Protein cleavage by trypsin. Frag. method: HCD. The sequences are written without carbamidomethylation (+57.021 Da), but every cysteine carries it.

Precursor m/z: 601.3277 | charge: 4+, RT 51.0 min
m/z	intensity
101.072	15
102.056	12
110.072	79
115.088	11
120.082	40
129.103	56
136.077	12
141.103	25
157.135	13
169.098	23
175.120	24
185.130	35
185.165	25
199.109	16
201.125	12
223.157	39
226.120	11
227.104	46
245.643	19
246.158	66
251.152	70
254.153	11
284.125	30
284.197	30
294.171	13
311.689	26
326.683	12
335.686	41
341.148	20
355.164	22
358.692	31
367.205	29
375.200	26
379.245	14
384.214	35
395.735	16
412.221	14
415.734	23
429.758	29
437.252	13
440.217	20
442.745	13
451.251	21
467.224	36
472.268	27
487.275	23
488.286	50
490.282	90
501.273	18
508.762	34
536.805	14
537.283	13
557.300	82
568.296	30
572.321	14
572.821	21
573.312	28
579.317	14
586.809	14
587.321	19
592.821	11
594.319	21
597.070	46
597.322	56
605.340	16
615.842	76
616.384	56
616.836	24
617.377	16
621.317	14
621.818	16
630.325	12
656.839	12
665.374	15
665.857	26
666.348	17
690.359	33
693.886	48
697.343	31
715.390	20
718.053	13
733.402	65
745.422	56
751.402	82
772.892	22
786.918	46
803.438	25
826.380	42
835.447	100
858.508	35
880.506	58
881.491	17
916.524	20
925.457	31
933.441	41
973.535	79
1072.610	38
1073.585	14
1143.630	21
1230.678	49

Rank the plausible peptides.
  HLKPEQPADGVSAVDLEKLEAR | secure, 99%

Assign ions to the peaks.
101.07 is immonium Q, 102.06 is immonium E, 110.07 is immonium H, 141.10 is int. PA-28, 169.10 is int. PA, 175.12 is y1, 199.11 is int. PE-28, 223.16 is a2, 226.12 is int. QP, 227.10 is int. PE, 246.16 is y2, 251.15 is b2, 284.13 is int. PAD, 294.17 is b5-18^2, 341.15 is int. PADG, 355.16 is int. PEQ, 358.69 is b6-17^2, 367.21 is b6^2, 375.20 is y3, 379.25 is b3, 415.73 is b7^2, 429.76 is y7^2, 440.22 is int. PADGV, 451.25 is b8^2, 487.28 is y8^2, 488.29 is y4, 501.27 is y14^3, 508.76 is b9^2, 536.81 is y9^2, 557.30 is y16^3, 572.32 is y10^2, 586.81 is b11^2, 597.07 is prec-17^4, 597.32 is prec-17^4 13C, 605.34 is b5, 615.84 is y11^2, 616.38 is y5, 621.32 is b12-18^2, 621.82 is b12-17^2, 630.33 is b12^2, 656.84 is b13-18^2, 665.37 is y12^2, 693.89 is y13^2, 715.39 is b6-18, 718.05 is y20^3, 733.40 is b6, 745.42 is y6, 751.40 is y14^2, 772.89 is b15^2, 786.92 is y15^2, 835.45 is y16^2, 858.51 is y7, 973.54 is y8, 1072.61 is y9, 1143.63 is y10, 1230.68 is y11